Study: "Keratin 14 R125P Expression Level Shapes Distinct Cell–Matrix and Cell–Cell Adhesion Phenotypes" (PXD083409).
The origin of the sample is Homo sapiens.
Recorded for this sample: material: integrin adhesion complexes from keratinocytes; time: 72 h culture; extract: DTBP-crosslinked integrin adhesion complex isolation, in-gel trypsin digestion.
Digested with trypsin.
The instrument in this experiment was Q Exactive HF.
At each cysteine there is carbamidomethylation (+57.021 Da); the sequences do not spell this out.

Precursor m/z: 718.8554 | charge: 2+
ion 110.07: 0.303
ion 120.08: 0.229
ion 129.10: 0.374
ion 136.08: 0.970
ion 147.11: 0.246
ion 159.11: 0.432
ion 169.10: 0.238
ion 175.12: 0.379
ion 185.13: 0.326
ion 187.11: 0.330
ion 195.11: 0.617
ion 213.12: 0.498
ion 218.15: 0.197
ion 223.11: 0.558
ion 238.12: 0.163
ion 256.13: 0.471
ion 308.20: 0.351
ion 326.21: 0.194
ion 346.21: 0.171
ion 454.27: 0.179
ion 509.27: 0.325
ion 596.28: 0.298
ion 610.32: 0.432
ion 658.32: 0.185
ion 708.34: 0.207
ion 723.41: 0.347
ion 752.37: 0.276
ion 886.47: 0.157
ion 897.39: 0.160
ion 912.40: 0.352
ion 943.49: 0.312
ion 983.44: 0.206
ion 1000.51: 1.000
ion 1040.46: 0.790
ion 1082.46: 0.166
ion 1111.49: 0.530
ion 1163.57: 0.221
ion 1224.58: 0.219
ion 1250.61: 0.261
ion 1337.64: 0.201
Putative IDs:
1. VSSYGGYLTYQAK, very high, 99%
PTMs: none
Explained intensity: 48%
Bond coverage: 12 of 12
Source protein: Laminin subunit alpha-3 (LAMA3, Q16787)
Protein positions: 1529-1541
Neutral mass: 1435.696 Da
Stretches of unproven order: none
Ions assigned:
ion	m/z
y1	147.11
y2	218.15
y3	346.21
y4	509.27
y5	610.32
y6	723.41
y7	886.47
y8	943.49
y9	1000.51
y10	1163.57
y11	1250.61
y12	1337.64
b2	187.11
y1-H2O	129.10
b2-H2O	169.10
b3-H2O	256.13
a2	159.11
immonium Y	136.08